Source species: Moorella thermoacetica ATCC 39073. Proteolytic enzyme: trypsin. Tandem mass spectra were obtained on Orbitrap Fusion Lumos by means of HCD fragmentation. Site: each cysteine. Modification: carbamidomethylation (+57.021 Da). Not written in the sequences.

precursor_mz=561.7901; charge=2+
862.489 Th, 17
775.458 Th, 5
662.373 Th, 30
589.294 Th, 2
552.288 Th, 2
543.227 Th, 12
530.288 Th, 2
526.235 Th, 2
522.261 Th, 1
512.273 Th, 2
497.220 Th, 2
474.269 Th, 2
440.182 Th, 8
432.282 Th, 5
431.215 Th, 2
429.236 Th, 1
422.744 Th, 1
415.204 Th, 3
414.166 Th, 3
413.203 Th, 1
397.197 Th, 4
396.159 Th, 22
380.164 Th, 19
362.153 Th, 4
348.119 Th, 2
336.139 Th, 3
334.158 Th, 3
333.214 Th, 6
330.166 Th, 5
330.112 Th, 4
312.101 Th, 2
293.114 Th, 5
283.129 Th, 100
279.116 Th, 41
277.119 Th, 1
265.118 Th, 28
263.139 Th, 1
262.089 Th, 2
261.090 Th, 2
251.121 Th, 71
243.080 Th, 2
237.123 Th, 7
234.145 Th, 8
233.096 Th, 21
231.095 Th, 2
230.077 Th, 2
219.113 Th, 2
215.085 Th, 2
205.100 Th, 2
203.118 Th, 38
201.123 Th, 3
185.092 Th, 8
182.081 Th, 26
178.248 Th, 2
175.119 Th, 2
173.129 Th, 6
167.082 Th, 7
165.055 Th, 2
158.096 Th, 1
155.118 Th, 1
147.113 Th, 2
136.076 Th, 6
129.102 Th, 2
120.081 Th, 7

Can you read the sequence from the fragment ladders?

The neutral mass calculated from the precursor m/z 561.7901 and charge 2+ is 1121.566 Da.

The y series goes from the C-terminus, and its starting value is water plus a proton (19.018):
y1 147.113: +128.095 = K
y2 234.145: +87.032 = S
y3 333.214: +99.069 = V
y4 432.282: +99.068 = V
y6 662.373: +230.091 = possibly E + T, or M + V (order not shown)
y7 775.458: +113.085 = L/I
y8 862.489: +87.031 = S
The whole peptide (MH+) lies 260.08 above the last y ion, matching possibly E + M (order not shown)

The b ladder begins at 1.007 (a proton) and is read from the N-terminus:
b2 261.090: +260.083 = possibly E + M (order not shown)
b3 348.119: +87.029 = S

Result: [260.083]SL[230.091]VVSK, incomplete where a mass is shown. Any L could be I.

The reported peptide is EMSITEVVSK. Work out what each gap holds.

The gap of 260.083 is EM, calculated 260.083.
The gap of 230.091 is TE, calculated 230.090.
Peptide mass: 1121.564 Da (calculated).

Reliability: 0.99
Fragment ions: [(147.113, "y1 +K"), (234.145, "y2 +S"), (333.214, "y3 +V"), (432.282, "y4 +V"), (662.373, "y6 +TE"), (775.458, "y7 +I"), (862.489, "y8 +S"), (261.090, "b2 +EM"), (348.119, "b3 +S"), (129.102, "y1-18"), (422.744, "y8-18(2+)"), (243.080, "b2-18"), (330.112, "b3-18"), (233.096, "a2")]